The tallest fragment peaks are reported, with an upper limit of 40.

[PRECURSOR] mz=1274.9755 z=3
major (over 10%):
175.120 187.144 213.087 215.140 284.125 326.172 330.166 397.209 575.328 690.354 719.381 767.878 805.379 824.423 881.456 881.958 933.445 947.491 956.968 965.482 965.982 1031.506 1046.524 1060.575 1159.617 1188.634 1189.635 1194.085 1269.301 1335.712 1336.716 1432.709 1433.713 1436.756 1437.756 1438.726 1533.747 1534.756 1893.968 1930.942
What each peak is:
175.120 y1+
575.328 y6+
690.354 y7+
805.379 y8+
933.445 y9+
1046.524 y10+
1159.617 y11+
1432.709 y14+
1533.747 y15+
965.482 y19++
215.140 b2+
330.166 b3+
947.491 b8+
1060.575 b9+
1188.634 b10+
1335.712 b11+
1436.756 b12+
881.456 b15++
956.968 y19-NH3++
187.144 a2+
213.087 internal PD
284.125 internal PAD
326.172 internal PDL
397.209 internal PADI
881.958 b15++ 13C
965.982 y19++ 13C
1189.635 b10+ 13C
1336.716 b11+ 13C
1433.713 y14+ 13C
1437.756 b12+ 13C
1534.756 y15+ 13C
Top hit: TLDLSFNRIQFTPDLMPADITGTDIIQDDSAGGKR picked at isotope +1 (fair, 65%)
Measured neutral mass: 3821.905 Da (M+1 peak)

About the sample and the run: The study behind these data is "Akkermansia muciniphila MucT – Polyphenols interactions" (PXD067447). The sample was sourced from Akkermansia muciniphila ATCC BAA-835. Sample details: strain: MucT (ATCC BAA-835); material: cells; medium: basal medium; treatment: vehicle control; time: 21 h. For digestion, trypsin was used. MS2 spectra: HCD, acquired on Orbitrap Exploris 480.